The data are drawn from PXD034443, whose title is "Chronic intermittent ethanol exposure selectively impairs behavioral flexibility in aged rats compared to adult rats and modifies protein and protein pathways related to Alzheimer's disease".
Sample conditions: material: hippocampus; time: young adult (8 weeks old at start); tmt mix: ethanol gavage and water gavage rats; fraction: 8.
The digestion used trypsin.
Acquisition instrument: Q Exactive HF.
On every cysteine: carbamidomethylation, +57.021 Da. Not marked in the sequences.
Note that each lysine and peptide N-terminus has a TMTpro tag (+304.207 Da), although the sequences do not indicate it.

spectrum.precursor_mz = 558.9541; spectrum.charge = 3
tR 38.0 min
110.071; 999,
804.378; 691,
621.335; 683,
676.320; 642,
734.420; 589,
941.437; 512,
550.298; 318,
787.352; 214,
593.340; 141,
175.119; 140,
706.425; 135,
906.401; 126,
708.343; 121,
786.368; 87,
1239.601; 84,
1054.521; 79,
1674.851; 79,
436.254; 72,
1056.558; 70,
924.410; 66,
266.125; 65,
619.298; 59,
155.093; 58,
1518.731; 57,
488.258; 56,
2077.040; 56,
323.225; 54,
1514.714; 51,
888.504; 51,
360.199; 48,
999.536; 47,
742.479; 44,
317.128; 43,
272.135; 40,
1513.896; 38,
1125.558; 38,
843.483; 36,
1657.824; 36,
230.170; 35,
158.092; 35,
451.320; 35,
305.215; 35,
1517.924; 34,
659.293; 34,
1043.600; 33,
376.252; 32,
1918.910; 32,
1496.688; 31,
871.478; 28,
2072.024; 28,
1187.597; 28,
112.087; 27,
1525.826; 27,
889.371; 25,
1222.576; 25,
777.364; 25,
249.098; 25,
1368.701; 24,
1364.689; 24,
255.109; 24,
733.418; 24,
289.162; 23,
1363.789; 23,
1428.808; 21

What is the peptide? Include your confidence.
MNALHQGMQANR
Match confidence: firm, 99%

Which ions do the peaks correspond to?
immonium H at 110.071 | immonium R-NH3 at 112.087 | y(1)-NH3 at 158.092 | y(1) at 175.119 | internal HQ at 266.125 | y(2)-NH3 at 272.135 | y(2) at 289.162 | whole tag at 305.215 | internal QGM at 317.128 | y(3) at 360.199 | b(1) at 436.254 | y(4) at 488.258 | b(2) at 550.298 | a(3) at 593.340 | y(5) at 619.298 | b(3) at 621.335 | y(6)-NH3 at 659.293 | y(6) at 676.320 | a(4) at 706.425 | b(4) at 734.420 | y(7)-NH3 at 787.352 | y(7) at 804.378 | a(5) at 843.483 | b(5) at 871.478 | y(8)-NH3 at 924.410 | y(8) at 941.437 | b(6) at 999.536 | y(9) at 1054.521 | b(7) at 1056.558 | y(10) at 1125.558 | b(8) at 1187.597 | y(11)-NH3 at 1222.576 | y(11) at 1239.601 | parent at 1674.851

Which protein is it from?
Glucose-6-phosphate 1-dehydrogenase (G6pdx, P05370), residues 125 to 136.

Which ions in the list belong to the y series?
y1, y2, y3, y4, y5, y6, y7, y8, y9, y10 and y11.

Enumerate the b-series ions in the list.
b1, b2, b3, b4, b5, b6, b7 and b8.